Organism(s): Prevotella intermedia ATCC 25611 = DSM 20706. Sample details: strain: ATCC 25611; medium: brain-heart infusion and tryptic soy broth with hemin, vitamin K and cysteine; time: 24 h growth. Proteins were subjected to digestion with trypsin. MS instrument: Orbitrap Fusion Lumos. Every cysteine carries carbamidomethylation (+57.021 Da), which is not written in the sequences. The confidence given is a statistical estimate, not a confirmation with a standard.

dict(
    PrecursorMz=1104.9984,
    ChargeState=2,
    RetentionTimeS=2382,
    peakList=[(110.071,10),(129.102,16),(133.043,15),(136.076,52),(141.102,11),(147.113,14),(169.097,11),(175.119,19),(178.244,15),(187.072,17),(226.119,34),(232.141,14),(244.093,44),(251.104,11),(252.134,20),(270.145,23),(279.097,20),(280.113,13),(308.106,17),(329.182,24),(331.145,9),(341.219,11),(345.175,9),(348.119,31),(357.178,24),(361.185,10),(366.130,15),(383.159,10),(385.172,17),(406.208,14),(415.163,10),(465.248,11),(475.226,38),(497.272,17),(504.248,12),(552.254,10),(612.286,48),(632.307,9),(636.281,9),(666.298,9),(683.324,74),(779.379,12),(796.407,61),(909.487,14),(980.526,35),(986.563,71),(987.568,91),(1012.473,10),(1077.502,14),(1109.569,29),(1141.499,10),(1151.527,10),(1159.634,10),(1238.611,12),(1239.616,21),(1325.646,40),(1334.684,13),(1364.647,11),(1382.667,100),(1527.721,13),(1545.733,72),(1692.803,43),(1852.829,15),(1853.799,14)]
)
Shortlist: {"GEGLCFYGSEEAIIAHNEGR": 0.99}
Molecular formula: C94H141N27O33S
Calculated monoisotopic mass: 2207.9906 Da
Precursor mass error: -3.8 ppm
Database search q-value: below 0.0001
From protein: DNA-directed RNA polymerase subunit beta' (rpoC, A0A2G9IHY2)
Protein's organism: Prevotella intermedia
Observed mass: 2207.982 Da
Residues the ladder does not order: G1-E2
Peaks accounted for: 175.119 y1, 232.141 y2, 361.185 y3, 475.226 y4, 612.286 y5, 683.324 y6, 796.407 y7, 909.487 y8, 980.526 y9, 1109.569 y10, 1238.611 y11, 1325.646 y12, 1382.667 y13, 1545.733 y14, 1692.803 y15, 1852.829 y16, 187.072 b2, 244.093 b3, 357.178 b4, 666.298 y6-NH3, 779.379 y7-NH3, 1364.647 y13-H2O, 1527.721 y14-H2O, 329.182 a4, 280.113 internal CF-CO, 308.106 internal CF, 331.145 internal GLC, 110.071 imm H, 133.043 imm C(cam), 136.076 imm Y